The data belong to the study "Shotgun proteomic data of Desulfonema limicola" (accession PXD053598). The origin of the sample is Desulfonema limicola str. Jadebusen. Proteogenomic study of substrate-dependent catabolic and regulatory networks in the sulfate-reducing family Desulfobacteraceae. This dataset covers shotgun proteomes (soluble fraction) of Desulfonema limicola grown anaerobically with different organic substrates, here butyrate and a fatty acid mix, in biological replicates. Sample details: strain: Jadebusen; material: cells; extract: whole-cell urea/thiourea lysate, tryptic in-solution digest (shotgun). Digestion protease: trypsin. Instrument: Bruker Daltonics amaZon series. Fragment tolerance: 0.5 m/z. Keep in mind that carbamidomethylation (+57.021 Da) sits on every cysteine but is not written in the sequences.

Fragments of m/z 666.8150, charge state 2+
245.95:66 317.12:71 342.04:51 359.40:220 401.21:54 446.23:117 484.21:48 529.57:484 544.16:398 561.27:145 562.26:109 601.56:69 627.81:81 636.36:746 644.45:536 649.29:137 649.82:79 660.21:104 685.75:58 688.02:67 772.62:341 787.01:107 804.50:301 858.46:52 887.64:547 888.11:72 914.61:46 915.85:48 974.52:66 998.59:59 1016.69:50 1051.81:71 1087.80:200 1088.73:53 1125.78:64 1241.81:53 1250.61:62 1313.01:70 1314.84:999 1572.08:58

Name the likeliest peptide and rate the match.
MNAEDKDAVLAR 0.99

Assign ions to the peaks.
b3 317.12 | y3 359.40 | b4 446.23 | y5 529.57 | b5 561.27 | y11++ 601.56 | y6 644.45 | y7 772.62 | b7 804.50 | b8-NH3 858.46 | y8 887.64 | b9 974.52 | y9-H2O 998.59 | y9 1016.69 | y10 1087.80 | y10 isotope 1088.73

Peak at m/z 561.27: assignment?
The ion b5 gives the peak at m/z 561.27; it corresponds to the first 5 residues (MNAED), charge 1+.

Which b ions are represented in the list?
b3, b4, b5, b7 and b9.

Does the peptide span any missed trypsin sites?
The number of missed sites is 1: after K6.